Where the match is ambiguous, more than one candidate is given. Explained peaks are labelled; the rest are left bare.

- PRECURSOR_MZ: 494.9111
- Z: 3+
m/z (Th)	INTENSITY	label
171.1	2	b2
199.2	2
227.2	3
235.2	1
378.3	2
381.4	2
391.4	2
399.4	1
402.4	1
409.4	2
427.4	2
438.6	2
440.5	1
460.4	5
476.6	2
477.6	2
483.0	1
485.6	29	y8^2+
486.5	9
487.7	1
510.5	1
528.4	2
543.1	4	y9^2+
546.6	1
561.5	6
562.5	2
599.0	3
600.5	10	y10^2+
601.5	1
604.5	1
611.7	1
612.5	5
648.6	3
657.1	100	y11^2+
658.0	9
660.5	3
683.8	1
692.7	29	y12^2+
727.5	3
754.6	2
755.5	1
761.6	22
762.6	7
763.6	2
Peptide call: VALDDHVENVESR 0.99
Modified residues: none
Formula: C61H99N19O24
Calculated mass: 1481.7110 Da
Backbone bonds with an ion: 5 of 12
Organism: Selaginella moellendorffii
Observed mass: 1481.711 Da
Residues the ladder does not order: H6-R13

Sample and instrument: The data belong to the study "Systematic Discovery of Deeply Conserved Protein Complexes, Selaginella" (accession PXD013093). The sample comes from Selaginella moellendorffii. Sample conditions: run type: fraction series; material: green tissue; extract: native protein extract, size exclusion chromatography; fraction: SEC fraction 05. Enzymatic digestion was performed using trypsin. Mass spectrometer used: Orbitrap Fusion Lumos. Low-resolution MS/MS; allow 0.5 m/z on fragment masses.